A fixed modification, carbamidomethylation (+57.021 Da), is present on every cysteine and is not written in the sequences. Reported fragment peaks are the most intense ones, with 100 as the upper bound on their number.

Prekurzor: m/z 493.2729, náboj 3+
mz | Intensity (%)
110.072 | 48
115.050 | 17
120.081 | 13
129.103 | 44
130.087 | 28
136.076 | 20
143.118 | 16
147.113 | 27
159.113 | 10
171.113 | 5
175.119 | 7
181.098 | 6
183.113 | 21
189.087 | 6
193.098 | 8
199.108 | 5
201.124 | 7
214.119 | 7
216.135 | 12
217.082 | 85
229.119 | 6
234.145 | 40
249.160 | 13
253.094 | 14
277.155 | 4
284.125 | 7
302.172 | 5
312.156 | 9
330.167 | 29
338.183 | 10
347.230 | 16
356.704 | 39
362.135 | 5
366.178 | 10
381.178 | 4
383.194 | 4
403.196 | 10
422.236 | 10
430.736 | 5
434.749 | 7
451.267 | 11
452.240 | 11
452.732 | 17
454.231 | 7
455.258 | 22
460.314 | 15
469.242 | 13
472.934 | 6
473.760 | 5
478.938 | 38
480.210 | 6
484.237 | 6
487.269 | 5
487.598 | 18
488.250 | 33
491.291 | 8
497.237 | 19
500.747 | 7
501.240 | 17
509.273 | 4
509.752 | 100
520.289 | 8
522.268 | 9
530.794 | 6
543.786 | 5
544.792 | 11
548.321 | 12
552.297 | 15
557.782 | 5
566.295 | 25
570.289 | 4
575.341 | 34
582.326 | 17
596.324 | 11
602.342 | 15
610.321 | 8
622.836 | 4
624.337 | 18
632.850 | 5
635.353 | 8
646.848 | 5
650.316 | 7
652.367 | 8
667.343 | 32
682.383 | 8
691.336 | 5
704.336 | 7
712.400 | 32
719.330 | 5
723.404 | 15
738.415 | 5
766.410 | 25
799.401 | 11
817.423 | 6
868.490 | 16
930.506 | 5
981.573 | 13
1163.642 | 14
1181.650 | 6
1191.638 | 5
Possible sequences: unknown
Measured neutral mass: 1476.797 Da

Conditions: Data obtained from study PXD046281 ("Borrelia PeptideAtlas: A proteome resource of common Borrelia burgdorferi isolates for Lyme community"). Material from Borreliella burgdorferi was analysed. Experimental condition: run type: fraction series; strain: B31-5A4; extract: total proteome, high pH reversed-phase fractionation; fraction: fraction 4.